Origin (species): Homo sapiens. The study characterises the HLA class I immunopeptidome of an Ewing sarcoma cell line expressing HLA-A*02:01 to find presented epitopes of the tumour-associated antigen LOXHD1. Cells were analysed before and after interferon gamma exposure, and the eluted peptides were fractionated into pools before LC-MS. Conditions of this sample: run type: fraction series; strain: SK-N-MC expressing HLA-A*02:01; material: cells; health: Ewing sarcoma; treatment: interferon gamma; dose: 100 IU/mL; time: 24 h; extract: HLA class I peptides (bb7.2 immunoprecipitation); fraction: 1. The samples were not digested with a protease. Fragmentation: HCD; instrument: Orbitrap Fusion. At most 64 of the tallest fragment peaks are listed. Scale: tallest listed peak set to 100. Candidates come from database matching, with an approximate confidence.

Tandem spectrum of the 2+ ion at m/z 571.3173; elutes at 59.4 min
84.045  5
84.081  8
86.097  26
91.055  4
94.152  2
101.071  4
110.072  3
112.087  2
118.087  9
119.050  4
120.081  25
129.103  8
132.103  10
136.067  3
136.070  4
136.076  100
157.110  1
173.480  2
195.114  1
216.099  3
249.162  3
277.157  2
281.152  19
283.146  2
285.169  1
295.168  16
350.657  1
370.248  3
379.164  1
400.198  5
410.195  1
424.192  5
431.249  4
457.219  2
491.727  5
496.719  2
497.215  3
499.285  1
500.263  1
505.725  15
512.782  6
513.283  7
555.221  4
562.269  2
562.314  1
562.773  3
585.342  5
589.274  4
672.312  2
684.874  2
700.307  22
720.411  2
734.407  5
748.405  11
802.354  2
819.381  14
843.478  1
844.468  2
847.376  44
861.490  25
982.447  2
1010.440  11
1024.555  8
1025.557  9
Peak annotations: 136.076 immonium Y | 86.097 immonium L/I | 861.490 b7 | 281.152 y2 | 748.405 b6 | 118.087 y1 | 1025.557 b8 13C | 1024.555 b8 | 84.081 immonium K-NH3 | 513.283 b8 2+ 13C | 512.782 b8 2+ | 84.045 immonium Q-NH3 | 585.342 b5 | 101.071 immonium Q | 431.249 b7 2+ | 370.248 b3 | 249.162 int(YL-CO) | 216.099 int(QS) | 844.468 b7-NH3 | 277.157 int(YL) | 720.411 a6 | 379.164 int(SQY) | 843.478 b7-H2O | 562.314 parent-H2O 2+
Rank 1: KLQSQYLYV - 99%
Modified residues: none; Molecular formula: C54H84N12O15; Mass error: +1.9 ppm; Share of listed intensity explained: 51%; Cleavages seen: 5 of 8; From protein: Nebulin (NEB, P20929); Location: 6890-6898
Likely co-fragmented peptide: RQDGDQFYI/2 at m/z 571.27, with 132.103 y1 | 285.169 b2 | 295.168 y2 | 400.198 b3 | 457.219 b4 | 700.307 b6 | 847.376 b7 | 1010.440 b8